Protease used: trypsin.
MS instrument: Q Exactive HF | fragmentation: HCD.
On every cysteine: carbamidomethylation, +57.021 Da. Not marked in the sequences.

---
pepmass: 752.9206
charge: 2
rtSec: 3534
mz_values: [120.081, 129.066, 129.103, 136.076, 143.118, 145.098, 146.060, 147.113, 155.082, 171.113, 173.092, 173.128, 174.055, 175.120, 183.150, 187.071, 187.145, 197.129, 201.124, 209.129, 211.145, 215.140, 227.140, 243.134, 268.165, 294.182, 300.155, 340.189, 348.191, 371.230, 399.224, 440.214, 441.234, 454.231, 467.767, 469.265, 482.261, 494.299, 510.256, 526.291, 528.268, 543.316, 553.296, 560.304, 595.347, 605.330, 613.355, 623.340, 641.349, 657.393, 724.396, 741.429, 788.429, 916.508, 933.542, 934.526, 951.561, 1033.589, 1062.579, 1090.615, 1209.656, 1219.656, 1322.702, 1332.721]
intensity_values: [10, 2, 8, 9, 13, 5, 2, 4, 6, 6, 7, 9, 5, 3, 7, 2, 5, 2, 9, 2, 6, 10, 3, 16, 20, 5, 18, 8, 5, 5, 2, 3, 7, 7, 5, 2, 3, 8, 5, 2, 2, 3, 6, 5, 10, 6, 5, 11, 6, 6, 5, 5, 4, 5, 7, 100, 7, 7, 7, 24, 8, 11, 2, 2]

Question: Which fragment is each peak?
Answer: 147.113 (y1 +K), 294.182 (y2 +F), 494.299 (y4 +SL), 595.347 (y5 +T), 934.526 (y8 +PLE), 467.767 (y8++), 1033.589 (y9 +V), 1090.615 (y10 +G), 1219.656 (y11 +E), 173.092 (b2 +AT), 129.103 (y1-H2O), 916.508 (y8-H2O), 155.082 (b2-H2O), 268.165 (b3-H2O), 454.231 (b5-H2O), 553.296 (b6-H2O), 145.098 (a2), 173.128 (SL-CO internal), 183.150 (PL-CO internal), 187.071 (EG internal), 187.145 (TL-CO internal), 197.129 (VP internal), 201.124 (SL internal), 211.145 (PL internal), 215.140 (TL internal), 243.134 (LE internal), 300.155 (LEG internal), 340.189 (PLE internal), 348.191 (SLF internal), 399.224 (LEGV internal), 441.234 (PLET internal), 528.268 (PLETS internal), 641.349 (PLETSL internal), 120.081 (imm(F))

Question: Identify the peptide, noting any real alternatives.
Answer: ATLEGVPLETSLFK (0.99)